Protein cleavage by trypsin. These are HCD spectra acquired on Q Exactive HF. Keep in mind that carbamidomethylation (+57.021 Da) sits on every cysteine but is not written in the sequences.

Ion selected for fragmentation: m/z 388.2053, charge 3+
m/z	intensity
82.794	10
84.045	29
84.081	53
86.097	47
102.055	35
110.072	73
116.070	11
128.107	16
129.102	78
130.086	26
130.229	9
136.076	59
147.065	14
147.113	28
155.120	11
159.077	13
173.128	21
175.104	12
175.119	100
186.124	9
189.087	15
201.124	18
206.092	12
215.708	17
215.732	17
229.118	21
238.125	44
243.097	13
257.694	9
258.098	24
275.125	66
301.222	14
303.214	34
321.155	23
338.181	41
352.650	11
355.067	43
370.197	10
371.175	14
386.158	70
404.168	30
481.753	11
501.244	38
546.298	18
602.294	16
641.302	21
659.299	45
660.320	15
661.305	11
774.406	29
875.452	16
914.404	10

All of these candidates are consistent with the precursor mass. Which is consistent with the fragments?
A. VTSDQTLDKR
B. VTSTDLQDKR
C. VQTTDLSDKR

VTSTDLQDKR, listed as B.

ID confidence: near certain
Fragment ions: y1 at 175.119 | y2 at 303.214 | y4 at 546.298 | y6 at 774.406 | y7 at 875.452 | y8^2 at 481.753 | b2 at 201.124 | a2 at 173.128 | imm Q-17 at 84.045 | imm K-17 at 84.081 | imm L/I at 86.097